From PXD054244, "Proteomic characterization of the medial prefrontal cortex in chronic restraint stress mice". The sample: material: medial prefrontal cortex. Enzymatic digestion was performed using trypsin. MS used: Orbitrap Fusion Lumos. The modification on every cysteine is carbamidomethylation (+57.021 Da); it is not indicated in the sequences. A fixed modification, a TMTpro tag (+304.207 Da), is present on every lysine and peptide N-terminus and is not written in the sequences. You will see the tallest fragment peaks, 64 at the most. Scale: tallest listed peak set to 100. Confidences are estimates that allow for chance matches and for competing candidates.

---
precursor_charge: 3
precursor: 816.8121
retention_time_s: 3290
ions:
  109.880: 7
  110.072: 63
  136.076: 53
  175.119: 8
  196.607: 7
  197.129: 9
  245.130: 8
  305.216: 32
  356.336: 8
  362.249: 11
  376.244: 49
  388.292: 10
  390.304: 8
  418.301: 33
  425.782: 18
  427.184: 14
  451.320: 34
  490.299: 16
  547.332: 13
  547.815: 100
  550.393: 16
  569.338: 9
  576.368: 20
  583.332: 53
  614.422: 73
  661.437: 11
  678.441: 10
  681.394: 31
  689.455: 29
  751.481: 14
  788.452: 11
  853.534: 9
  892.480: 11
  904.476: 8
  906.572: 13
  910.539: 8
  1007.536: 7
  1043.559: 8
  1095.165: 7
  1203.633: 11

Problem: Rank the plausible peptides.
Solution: LPVHVEDALTYLDQVK
Posterior probability: 99%

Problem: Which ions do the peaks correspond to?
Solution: 451.320 -> y1; 550.393 -> y2; 678.441 -> y3; 906.572 -> y5; 418.301 -> b1; 614.422 -> b3; 751.481 -> b4; 376.244 -> b4(2+); 425.782 -> b5(2+); 490.299 -> b6(2+); 547.815 -> b7(2+); 583.332 -> b8(2+); 1007.536 -> y15-NH3(2+); 681.394 -> b10-H2O(2+); 390.304 -> a1; 197.129 -> int PV; 110.072 -> H immonium; 136.076 -> Y immonium; 305.216 -> tag ion

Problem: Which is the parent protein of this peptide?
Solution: Paired amphipathic helix protein Sin3b (Sin3b, Q62141), residues 30 to 45.

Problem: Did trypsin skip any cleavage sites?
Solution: None.